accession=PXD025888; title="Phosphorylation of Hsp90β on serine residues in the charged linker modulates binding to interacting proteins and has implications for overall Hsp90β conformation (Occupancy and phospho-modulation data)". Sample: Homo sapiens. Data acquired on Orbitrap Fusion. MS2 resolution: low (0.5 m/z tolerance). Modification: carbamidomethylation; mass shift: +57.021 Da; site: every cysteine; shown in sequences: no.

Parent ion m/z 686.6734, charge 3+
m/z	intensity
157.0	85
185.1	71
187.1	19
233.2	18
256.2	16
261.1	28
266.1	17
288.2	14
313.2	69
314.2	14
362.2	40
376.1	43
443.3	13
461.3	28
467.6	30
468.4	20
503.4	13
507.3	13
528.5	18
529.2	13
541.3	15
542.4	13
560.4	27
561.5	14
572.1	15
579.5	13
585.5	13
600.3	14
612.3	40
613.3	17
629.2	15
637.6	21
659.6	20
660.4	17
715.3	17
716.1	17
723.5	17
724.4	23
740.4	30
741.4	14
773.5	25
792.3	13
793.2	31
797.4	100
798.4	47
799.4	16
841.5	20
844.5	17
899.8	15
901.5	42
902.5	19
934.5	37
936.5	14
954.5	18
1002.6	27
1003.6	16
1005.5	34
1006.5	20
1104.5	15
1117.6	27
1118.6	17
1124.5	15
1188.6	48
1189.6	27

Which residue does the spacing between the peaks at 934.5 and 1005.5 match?
The match is alanine (A): gap 71.0, residue mass 71.0.

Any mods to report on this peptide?
Yes: a heavy SILAC label on R19.

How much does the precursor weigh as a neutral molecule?
2056.998 Da, obtained as 3 × (m/z − 1.00728).

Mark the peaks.
185.1 -> y1 +R[Label:13C(6)15N(4)] | 313.2 -> y3 +AG | 157.0 -> y3^2+ | 541.3 -> y5 +LD | 740.4 -> y7 +QA | 797.4 -> y8 +G | 934.5 -> y9 +H | 467.6 -> y9^2+ | 1005.5 -> y10 +A | 503.4 -> y10^2+ | 1104.5 -> y11 +V | 792.3 -> y15^2+ | 899.8 -> y17^2+ +DV | 261.1 -> b2 +ME | 376.1 -> b3 +D | 954.5 -> b8 | 1124.5 -> b10 +VA | 936.5 -> b8-H2O | 233.2 -> a2 | 612.3 -> b5 or y6 | 741.4 -> y7 M+1 | 798.4 -> y8 M+1 | 1006.5 -> y10 M+1

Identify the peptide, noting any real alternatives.
MEDVHQTLVAHGQALDAGR[Label:13C(6)15N(4)]
Match probability: 99%

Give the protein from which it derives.
Breast cancer anti-estrogen resistance protein 1 (BCAR1, P56945), residues 548 to 566.